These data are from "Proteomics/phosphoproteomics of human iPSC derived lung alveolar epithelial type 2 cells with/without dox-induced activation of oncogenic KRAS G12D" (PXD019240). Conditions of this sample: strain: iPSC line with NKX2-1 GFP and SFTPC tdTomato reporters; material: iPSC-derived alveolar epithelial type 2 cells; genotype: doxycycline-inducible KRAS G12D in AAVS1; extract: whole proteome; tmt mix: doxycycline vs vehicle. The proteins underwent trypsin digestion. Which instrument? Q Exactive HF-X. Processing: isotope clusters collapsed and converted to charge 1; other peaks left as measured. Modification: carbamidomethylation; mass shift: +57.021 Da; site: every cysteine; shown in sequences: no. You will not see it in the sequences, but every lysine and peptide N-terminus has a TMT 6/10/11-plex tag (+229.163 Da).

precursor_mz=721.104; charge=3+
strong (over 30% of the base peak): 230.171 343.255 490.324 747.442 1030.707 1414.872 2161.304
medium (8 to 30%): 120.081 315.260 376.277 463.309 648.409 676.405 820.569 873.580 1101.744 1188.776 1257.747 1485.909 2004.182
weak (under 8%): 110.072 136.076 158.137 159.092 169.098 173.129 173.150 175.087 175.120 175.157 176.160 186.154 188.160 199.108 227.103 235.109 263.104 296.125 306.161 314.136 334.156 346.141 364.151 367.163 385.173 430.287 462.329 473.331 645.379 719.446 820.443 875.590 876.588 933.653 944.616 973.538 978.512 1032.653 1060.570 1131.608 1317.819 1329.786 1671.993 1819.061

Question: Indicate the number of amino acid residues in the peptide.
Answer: The peptide is 13 residues long.

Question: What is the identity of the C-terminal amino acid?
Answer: Lysine, symbol K.

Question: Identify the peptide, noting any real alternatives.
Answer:
1) IFWAPESAPLKSK (secure)

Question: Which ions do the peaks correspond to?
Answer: {"immonium F": 120.081, "immonium W": 159.092, "internal AP": 169.098, "internal PE-CO": 199.108, "internal PE": 227.103, "cleaved tag": 230.171, "internal PES-H2O": 296.125, "internal FW-CO": 306.161, "internal PES": 314.136, "a_1": 315.260, "internal FW": 334.156, "b_1": 343.255, "y_1": 376.277, "internal APES": 385.173, "a_2": 462.329, "y_2": 463.309, "b_2": 490.324, "a_3": 648.409, "b_3": 676.405, "a_4": 719.446, "b_4": 747.442, "y_3": 820.569, "y_4": 933.653, "b_6": 973.538, "y_5": 1030.707, "b_7": 1060.570, "y_6": 1101.744, "b_8": 1131.608, "y_7": 1188.776, "y_8": 1317.819, "y_9": 1414.872, "y_10": 1485.909, "y_11": 1671.993, "y_12": 1819.061, "prec": 2161.304}

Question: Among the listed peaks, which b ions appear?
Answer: b1, b2, b3, b4, b6, b7 and b8.

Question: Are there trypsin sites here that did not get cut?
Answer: The missed-cleavage count is 1, with no cut after K11.

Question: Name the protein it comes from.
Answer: Cofilin-1 (CFL1, P23528), residues 102 to 114 (not unique: other genes encoding it, 1).

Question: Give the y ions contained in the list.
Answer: y1, y2, y3, y4, y5, y6, y7, y8, y9, y10, y11 and y12.